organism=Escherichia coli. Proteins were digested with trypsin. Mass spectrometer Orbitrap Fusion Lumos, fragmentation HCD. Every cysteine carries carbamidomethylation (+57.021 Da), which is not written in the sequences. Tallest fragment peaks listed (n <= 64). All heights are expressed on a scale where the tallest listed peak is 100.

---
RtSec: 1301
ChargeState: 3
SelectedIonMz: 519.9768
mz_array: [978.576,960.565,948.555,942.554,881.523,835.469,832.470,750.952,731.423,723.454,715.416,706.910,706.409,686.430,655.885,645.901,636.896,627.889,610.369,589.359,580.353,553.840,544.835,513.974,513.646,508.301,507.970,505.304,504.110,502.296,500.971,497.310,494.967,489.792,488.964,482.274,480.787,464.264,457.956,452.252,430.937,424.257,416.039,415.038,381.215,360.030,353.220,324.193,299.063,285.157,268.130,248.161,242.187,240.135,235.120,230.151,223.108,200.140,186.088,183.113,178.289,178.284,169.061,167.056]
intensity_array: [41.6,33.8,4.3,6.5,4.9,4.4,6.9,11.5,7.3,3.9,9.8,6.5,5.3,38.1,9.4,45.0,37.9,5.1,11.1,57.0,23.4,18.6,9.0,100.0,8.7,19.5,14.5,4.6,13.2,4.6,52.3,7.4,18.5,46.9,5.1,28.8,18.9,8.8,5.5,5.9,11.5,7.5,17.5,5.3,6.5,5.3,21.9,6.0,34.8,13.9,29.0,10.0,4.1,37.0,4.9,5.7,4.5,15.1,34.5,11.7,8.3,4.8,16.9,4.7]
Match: GQ(-17.03)VLAKPGTIKPHTK (low)
Neutral mass: 1556.909 Da
Annotation: [(248.16, "y2"), (482.27, "y4"), (610.37, "y5"), (723.45, "y6"), (881.52, "y8"), (978.58, "y9"), (489.79, "y9(2+)"), (553.84, "y10(2+)"), (589.36, "y11(2+)"), (645.90, "y12(2+)"), (430.94, "y12(3+)"), (750.95, "y14(2+)"), (500.97, "y14(3+)"), (169.06, "b2"), (268.13, "b3"), (381.22, "b4"), (452.25, "b5"), (580.35, "b6"), (835.47, "b9"), (948.56, "b10"), (655.89, "b13(2+)"), (706.41, "b14(2+)"), (230.15, "y2-H2O"), (464.26, "y4-H2O"), (960.57, "y9-H2O"), (480.79, "y9-H2O(2+)"), (544.84, "y10-H2O(2+)"), (636.90, "y12-H2O(2+)"), (686.43, "y13-H2O(2+)"), (240.14, "a3"), (353.22, "a4"), (424.26, "a5"), (513.97, "parent-H2O(3+)"), (200.14, "int. AK"), (235.12, "int. PH"), (242.19, "int. IK"), (324.19, "int. Q(-17.03)VL"), (497.31, "int. PGTIK"), (706.91, "b14(2+) 13C")]